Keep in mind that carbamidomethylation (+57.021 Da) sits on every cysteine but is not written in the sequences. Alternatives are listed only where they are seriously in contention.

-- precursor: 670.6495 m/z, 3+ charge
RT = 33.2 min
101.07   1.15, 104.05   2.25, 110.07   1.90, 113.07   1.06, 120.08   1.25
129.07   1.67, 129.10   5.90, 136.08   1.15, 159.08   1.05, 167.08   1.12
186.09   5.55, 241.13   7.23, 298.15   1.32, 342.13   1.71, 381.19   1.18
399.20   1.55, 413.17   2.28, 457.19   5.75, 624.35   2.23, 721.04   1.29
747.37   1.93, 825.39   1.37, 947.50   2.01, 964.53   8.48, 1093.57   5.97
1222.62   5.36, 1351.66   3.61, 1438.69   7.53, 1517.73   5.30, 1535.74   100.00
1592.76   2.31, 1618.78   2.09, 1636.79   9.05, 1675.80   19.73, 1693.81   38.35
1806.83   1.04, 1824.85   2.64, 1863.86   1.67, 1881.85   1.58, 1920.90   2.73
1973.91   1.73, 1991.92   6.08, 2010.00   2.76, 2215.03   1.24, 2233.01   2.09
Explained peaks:
- 624.35: y6
- 964.53: y9 +PSR
- 1093.57: y10 +E
- 1222.62: y11 +E
- 1351.66: y12 +E
- 1438.69: y13 +S
- 1535.74: y14 +P
- 1636.79: y15 +T
- 1693.81: y16 +G
- 1824.85: y17 +M
- 129.07: b2 +AG
- 186.09: b3 +G
- 947.50: y9-NH3
- 1517.73: y14-H2O
- 1618.78: y15-H2O
- 1675.80: y16-H2O
- 1806.83: y17-H2O
- 1863.86: y18-H2O
- 1920.90: y19-H2O
- 457.19: b6-H2O
- 101.07: a2
- 159.08: int GT
- 104.05: Imm-M
Best match: AGGMGTPSEEEPSRPSPAPR
Probability correct: 99%
Modified residues: none; Calculated monoisotopic mass: 2008.9273 Da; Share of listed intensity explained: 82%; Cleavages seen: 11 of 19; Source protein: Huntingtin-interacting protein 1-related protein (Hip1r, Q9JKY5); Protein's organism: Mus musculus; Observed mass: 2008.927 Da

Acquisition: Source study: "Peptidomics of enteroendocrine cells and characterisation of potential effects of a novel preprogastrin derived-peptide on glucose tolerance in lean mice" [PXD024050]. The sample was taken from Mus musculus. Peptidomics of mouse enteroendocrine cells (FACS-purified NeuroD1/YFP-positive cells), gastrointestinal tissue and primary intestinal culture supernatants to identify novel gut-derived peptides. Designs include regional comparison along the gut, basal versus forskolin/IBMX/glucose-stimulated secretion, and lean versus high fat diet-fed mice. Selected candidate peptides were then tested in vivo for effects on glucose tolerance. Enzyme: none (no digestion step). Spectra from Q Exactive.